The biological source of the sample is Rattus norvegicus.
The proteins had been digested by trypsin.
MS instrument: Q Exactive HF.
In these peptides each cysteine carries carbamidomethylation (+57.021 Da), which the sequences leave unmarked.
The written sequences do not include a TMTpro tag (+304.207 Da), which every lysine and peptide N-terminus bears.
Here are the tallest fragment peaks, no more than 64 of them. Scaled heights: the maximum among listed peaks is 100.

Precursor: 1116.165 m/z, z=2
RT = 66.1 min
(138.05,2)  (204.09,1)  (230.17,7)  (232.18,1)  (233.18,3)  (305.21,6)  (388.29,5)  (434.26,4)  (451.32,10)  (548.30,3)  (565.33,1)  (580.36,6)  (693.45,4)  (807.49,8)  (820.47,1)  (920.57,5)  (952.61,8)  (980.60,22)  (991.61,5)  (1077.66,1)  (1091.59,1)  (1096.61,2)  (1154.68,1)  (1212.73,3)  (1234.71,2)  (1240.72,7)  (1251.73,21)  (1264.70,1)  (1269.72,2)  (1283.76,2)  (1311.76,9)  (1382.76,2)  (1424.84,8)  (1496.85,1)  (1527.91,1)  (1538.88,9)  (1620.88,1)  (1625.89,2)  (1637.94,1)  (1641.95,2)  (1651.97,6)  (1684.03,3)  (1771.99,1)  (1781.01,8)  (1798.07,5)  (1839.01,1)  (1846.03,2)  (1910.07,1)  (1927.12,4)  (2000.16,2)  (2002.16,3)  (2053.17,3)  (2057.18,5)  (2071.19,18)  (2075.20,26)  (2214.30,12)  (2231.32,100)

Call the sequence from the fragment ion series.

The precursor ion at m/z 1116.165 carries charge 2+, so its neutral mass is 2230.315 Da.

y series, reading in from the C-terminus, initial value water plus a proton (19.018):
y1 451.32: +432.30 = K(+304.21)
y2 580.36: +129.04 = E
y3 693.45: +113.09 = L/I
y4 807.49: +114.04 = N
y5 920.57: +113.08 = L/I
y6 991.61: +71.04 = A
y7 1154.68: +163.07 = Y
y8 1251.73: +97.05 = P
y9 1684.03: +432.30 = K(+304.21)
y10 1798.07: +114.04 = N
Last y -> MH+ (whole peptide): 433.25 = E with the terminal +304.21

From the N-terminus, the b series, with one proton (1.007) as its origin:
b1 434.26: +433.25 = E with the terminal +304.21
b2 548.30: +114.04 = N
b3 980.60: +432.30 = K(+304.21)
b4 1077.66: +97.06 = P
b5 1240.72: +163.06 = Y
b6 1311.76: +71.04 = A
b7 1424.84: +113.08 = L/I
b8 1538.88: +114.04 = N
b9 1651.97: +113.09 = L/I
b10 1781.01: +129.04 = E
Delta mass, final b ion to full peptide (MH+ minus water): 432.30 = K(+304.21)

The spectrum matches ENKPYALNLEK, whose calculated mass is 2230.314 Da. Caveat: nothing in these steps tells L from I.

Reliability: confident
Assignments:
| m/z | ion |
|---|---|
| 305.21 | cleaved tag |
| 434.26 | b1 |
| 451.32 | y1 |
| 548.30 | b2 |
| 580.36 | y2 |
| 693.45 | y3 |
| 807.49 | y4 |
| 920.57 | y5 |
| 952.61 | a3 |
| 980.60 | b3 |
| 991.61 | y6 |
| 1077.66 | b4 |
| 1154.68 | y7 |
| 1212.73 | a5 |
| 1234.71 | y8-NH3 |
| 1240.72 | b5 |
| 1251.73 | y8 |
| 1283.76 | a6 |
| 1311.76 | b6 |
| 1424.84 | b7 |
| 1538.88 | b8 |
| 1651.97 | b9 |
| 1684.03 | y9 |
| 1781.01 | b10 |
| 1798.07 | y10 |
| 2231.32 | p |